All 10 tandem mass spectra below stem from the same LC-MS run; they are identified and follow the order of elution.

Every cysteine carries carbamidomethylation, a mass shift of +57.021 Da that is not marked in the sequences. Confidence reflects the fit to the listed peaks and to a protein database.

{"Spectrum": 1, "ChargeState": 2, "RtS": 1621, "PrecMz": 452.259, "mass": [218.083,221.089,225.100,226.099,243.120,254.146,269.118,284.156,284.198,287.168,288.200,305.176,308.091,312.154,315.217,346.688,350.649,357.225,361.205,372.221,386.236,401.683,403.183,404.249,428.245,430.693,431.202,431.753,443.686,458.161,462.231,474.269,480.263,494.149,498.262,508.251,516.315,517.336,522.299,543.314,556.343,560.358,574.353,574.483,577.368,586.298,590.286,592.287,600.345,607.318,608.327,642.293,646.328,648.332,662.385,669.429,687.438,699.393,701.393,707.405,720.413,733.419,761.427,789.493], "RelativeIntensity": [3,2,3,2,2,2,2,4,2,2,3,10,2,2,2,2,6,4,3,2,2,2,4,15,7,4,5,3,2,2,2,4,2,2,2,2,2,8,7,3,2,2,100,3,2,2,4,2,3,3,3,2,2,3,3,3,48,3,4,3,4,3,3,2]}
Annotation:
m/z 404.249: y4
m/z 517.336: y5
m/z 574.353: y6
m/z 687.438: y7
m/z 287.168: y3-18
m/z 386.236: y4-18
m/z 556.343: y6-18
m/z 669.429: y7-18
m/z 312.154: b3-18
m/z 284.198: LGL internal
Plausible peptides:
1) DTLGLVGTK: 0.98
Chemical formula: C39H70N10O14
Theoretical neutral mass: 902.5073 Da
Backbone bonds with an ion: 4 of 8
Residues whose order the peaks leave open: D1-T2, V6-K9

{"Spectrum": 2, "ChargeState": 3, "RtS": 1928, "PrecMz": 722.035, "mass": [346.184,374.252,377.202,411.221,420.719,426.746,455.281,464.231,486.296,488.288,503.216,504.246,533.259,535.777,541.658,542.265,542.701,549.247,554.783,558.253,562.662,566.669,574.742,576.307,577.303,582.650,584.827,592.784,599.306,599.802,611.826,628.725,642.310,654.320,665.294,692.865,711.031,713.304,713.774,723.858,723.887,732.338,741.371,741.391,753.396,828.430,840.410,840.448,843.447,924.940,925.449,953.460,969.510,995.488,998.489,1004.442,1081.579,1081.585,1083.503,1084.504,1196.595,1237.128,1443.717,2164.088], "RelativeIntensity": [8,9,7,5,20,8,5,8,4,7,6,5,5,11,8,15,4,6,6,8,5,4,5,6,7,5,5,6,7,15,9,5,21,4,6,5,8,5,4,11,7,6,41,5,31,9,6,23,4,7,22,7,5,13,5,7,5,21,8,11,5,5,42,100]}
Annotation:
m/z 753.396: y7
m/z 377.202: y7^2
m/z 925.449: y9
m/z 1083.503: y11
m/z 542.265: y11^2
m/z 1196.595: y12
m/z 599.306: y17^3
m/z 642.310: b5
m/z 741.371: b6
m/z 840.448: b7
m/z 420.719: b7^2
m/z 1081.585: b9
m/z 995.488: b19^2
m/z 533.259: y11-18^2
m/z 654.320: y13-17^2
m/z 576.307: b10-17^2
m/z 611.826: b11-17^2
m/z 2164.088: prec
m/z 1084.504: y11 isotope
Plausible peptides:
1) RDPLCVVQLSAGDGDAHVVR: 0.90
Chemical formula: C90H150N30O30S
Theoretical neutral mass: 2163.0855 Da
Backbone bonds with an ion: 9 of 19
Residues whose order the peaks leave open: R1-P3, L4-C5, S10-A11, G12-D13, G14-V19

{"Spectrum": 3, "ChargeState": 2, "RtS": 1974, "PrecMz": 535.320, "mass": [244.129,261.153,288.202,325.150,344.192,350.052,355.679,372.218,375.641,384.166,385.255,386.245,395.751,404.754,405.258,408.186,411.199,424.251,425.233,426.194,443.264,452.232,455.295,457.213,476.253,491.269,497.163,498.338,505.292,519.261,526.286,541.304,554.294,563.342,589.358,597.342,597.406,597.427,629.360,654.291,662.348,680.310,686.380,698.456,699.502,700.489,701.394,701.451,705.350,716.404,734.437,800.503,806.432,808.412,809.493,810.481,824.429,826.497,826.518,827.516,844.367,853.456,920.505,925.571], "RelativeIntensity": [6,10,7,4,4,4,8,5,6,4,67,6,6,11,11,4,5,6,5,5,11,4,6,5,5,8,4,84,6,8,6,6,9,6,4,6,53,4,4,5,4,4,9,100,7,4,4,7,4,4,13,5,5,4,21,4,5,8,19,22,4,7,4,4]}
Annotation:
m/z 288.202: y2
m/z 385.255: y3
m/z 498.338: y4
m/z 597.406: y5
m/z 698.456: y6
m/z 826.518: y7
m/z 925.571: y8
m/z 244.129: b3
m/z 809.493: y7-17
m/z 404.754: y7-18^2
m/z 554.294: b6-18
m/z 405.258: y7-18^2 isotope
Plausible peptides:
1) GSVQTVIPLR: 0.99
Chemical formula: C47H84N14O14
Theoretical neutral mass: 1068.6291 Da
Backbone bonds with an ion: 7 of 9
Residues whose order the peaks leave open: G1-S2, L9-R10

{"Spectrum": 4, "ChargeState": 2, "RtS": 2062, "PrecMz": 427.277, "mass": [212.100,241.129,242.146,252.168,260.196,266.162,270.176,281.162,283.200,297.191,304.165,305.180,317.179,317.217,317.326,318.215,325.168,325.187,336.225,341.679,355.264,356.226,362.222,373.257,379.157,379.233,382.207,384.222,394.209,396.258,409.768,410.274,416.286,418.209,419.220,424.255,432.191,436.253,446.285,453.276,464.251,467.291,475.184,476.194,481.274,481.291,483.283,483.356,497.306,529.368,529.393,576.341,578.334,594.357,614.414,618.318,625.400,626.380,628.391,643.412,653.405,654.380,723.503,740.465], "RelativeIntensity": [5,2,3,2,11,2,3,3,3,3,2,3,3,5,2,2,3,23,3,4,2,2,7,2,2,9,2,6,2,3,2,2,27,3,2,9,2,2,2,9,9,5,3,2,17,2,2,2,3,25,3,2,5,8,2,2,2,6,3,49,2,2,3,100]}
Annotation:
m/z 260.196: y2
m/z 317.217: y3
m/z 416.286: y4
m/z 529.368: y5
m/z 643.412: y6
m/z 740.465: y7
m/z 325.187: b3
m/z 594.357: b6
m/z 626.380: y6-17
m/z 362.222: y7-17^2
m/z 297.191: a3
m/z 212.100: PN internal
m/z 384.222: NIVG internal
m/z 424.255: PNIV internal
m/z 481.274: PNIVG internal
Plausible peptides:
1) LPNIVGIK: 0.99
Chemical formula: C40H72N10O10
Theoretical neutral mass: 852.5433 Da
Backbone bonds with an ion: 6 of 7
Residues whose order the peaks leave open: I7-K8

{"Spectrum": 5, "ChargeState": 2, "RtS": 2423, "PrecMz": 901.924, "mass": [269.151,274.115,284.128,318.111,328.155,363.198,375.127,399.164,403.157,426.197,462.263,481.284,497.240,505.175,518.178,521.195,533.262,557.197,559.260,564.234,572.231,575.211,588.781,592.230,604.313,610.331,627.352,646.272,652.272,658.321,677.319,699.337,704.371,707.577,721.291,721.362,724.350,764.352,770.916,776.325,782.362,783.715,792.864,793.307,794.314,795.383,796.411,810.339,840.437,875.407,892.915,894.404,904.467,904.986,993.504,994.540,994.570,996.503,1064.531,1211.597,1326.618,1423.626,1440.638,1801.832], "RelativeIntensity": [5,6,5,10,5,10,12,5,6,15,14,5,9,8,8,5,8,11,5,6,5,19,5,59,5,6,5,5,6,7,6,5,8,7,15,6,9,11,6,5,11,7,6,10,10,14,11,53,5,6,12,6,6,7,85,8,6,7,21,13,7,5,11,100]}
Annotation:
m/z 363.198: y3
m/z 462.263: y4
m/z 724.350: y6
m/z 795.383: y7
m/z 993.504: y9
m/z 1064.531: y10
m/z 1211.597: y11
m/z 1326.618: y12
m/z 764.352: y14^2
m/z 792.864: y15^2
m/z 592.230: b6
m/z 810.339: b8
m/z 1440.638: b14
m/z 575.211: b6-17
m/z 721.291: b7-18
m/z 793.307: b8-17
m/z 1423.626: b14-17
m/z 564.234: a6
m/z 892.915: prec-18^2
m/z 794.314: b8-17 isotope
Plausible peptides:
1) AFGNSDFAPTADFVTSR: 0.99
Chemical formula: C80H115N21O27
Theoretical neutral mass: 1801.8271 Da
Backbone bonds with an ion: 10 of 16
Residues whose order the peaks leave open: A1-F2, N4-S5, P9-T10, D12-F13, T15-R17

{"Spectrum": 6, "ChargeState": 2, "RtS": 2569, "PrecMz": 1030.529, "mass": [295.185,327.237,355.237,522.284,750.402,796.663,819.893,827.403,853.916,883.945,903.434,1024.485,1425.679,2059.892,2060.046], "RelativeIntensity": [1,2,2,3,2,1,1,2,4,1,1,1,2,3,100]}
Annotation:
m/z 522.284: y4
m/z 750.402: y6
m/z 355.237: b4
m/z 1425.679: b13
m/z 827.403: b15^2
m/z 883.945: b16^2
m/z 2060.046: prec
Plausible peptides:
1) IAAVLQGQHDNYDIDLFK: 0.90
Chemical formula: C93H142N24O29
Theoretical neutral mass: 2059.0375 Da
Backbone bonds with an ion: 6 of 17
Residues whose order the peaks leave open: I1-V4, L5-Y12, F17-K18

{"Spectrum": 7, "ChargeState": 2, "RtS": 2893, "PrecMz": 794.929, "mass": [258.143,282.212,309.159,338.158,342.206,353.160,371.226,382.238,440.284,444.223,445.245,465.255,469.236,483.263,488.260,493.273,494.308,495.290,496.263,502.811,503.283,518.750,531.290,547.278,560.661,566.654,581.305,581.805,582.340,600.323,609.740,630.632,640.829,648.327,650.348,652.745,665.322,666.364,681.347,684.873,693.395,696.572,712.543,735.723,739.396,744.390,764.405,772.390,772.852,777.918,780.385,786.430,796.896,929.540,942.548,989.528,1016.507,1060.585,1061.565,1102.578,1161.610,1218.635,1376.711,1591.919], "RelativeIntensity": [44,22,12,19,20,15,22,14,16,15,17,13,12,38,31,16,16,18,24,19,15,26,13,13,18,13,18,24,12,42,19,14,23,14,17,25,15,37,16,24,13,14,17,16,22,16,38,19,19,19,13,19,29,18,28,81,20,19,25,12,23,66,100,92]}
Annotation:
m/z 503.283: y5
m/z 989.528: y9
m/z 1060.585: y10
m/z 1161.610: y11
m/z 581.305: y11^2
m/z 1218.635: y12
m/z 666.364: y13^2
m/z 258.143: b3
m/z 371.226: b4
m/z 600.323: b7
m/z 786.430: prec-17^2
m/z 581.805: y11^2 isotope
Plausible peptides:
1) VSALGTAPEFIDGLAK: 0.90
Chemical formula: C72H117N17O23
Theoretical neutral mass: 1587.8508 Da
Backbone bonds with an ion: 6 of 15
Residues whose order the peaks leave open: V1-A3, P8-I11, D12-K16

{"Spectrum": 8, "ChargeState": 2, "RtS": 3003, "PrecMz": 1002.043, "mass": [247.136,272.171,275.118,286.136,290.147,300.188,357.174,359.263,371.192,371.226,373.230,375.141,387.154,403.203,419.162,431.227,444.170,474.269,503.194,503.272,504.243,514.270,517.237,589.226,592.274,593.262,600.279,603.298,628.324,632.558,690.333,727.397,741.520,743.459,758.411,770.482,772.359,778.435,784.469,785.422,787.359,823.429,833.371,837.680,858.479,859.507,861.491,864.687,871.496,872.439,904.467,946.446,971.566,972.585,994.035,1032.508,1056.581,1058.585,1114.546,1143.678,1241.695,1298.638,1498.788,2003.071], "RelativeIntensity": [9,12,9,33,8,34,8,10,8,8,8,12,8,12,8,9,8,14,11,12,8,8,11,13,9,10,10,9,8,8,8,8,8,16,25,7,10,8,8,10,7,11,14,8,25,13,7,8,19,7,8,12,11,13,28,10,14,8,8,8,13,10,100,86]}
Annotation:
m/z 359.263: y3
m/z 743.459: y7
m/z 858.479: y8
m/z 971.566: y9
m/z 300.188: b3
m/z 431.227: b4
m/z 787.359: b8-18
Plausible peptides:
1) VVTMADTSGGIIDDGVIVIK: 0.90
Chemical formula: C87H151N21O30S
Theoretical neutral mass: 2002.0656 Da
Backbone bonds with an ion: 6 of 19
Residues whose order the peaks leave open: V1-T3, A5-I11, D14-I17, V18-K20

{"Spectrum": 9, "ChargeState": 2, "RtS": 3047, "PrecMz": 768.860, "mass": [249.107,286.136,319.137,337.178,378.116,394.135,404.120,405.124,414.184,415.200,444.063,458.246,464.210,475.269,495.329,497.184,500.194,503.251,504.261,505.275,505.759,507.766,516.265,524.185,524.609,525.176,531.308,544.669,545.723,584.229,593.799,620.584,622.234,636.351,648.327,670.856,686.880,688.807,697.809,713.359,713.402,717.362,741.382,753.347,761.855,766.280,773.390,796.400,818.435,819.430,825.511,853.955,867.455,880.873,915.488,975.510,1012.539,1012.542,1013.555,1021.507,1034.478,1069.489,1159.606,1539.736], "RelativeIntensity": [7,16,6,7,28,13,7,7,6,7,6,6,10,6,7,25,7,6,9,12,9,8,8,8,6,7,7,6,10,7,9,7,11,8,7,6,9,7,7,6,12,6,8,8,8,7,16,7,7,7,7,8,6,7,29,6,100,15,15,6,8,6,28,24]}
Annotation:
m/z 648.327: y6
m/z 818.435: y8
m/z 915.488: y9
m/z 458.246: y9^2
m/z 1012.542: y10
m/z 1159.606: y11
m/z 378.116: b3
m/z 525.176: b4
m/z 622.234: b5
m/z 497.184: a4
m/z 1013.555: y10 isotope
Plausible peptides:
1) MMDFPPGLSALSDR: 0.90
Chemical formula: C66H105N17O21S2
Theoretical neutral mass: 1535.7112 Da
Backbone bonds with an ion: 5 of 13
Residues whose order the peaks leave open: M1-D3, G7-L8, S9-R14

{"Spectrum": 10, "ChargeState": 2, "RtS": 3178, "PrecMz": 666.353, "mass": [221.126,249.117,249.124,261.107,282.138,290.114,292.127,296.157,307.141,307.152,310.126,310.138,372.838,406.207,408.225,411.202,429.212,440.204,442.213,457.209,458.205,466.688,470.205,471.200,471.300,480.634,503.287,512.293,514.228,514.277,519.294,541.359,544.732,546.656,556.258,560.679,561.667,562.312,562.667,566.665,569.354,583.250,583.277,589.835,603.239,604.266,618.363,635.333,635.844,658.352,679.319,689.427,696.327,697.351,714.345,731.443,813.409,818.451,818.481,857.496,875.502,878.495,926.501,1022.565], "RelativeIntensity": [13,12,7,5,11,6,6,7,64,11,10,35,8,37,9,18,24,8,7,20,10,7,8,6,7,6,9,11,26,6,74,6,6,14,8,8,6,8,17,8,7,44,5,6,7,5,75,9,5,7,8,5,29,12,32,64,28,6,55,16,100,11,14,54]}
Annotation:
m/z 307.141: y2
m/z 406.207: y3
m/z 519.294: y4
m/z 618.363: y5
m/z 731.443: y6
m/z 818.481: y7
m/z 875.502: y8
m/z 1022.565: y9
m/z 562.312: y10^2
m/z 310.138: b3
m/z 457.209: b4
m/z 514.228: b5
m/z 714.345: b7
m/z 813.409: b8
m/z 926.501: b9
m/z 290.114: y2-17
m/z 857.496: y8-18
m/z 292.127: b3-18
m/z 583.250: b6-18
m/z 696.327: b7-18
m/z 429.212: a4
m/z 221.126: TF-28 internal
m/z 249.124: TF internal
Plausible peptides:
1) (pyro)-QPTFGSLVLVCK: 0.99
Chemical formula: C61H98N14O17S
Theoretical neutral mass: 1330.6955 Da
Backbone bonds with an ion: 9 of 11
Residues whose order the peaks leave open: Q1-P2, C11-K12

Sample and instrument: Organism: Caulobacter vibrioides NA1000. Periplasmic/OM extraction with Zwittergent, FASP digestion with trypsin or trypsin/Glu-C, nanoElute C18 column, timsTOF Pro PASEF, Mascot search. The sample: strain: NA1000; medium: PYE. For digestion, trypsin was used. Measured on timsTOF Pro.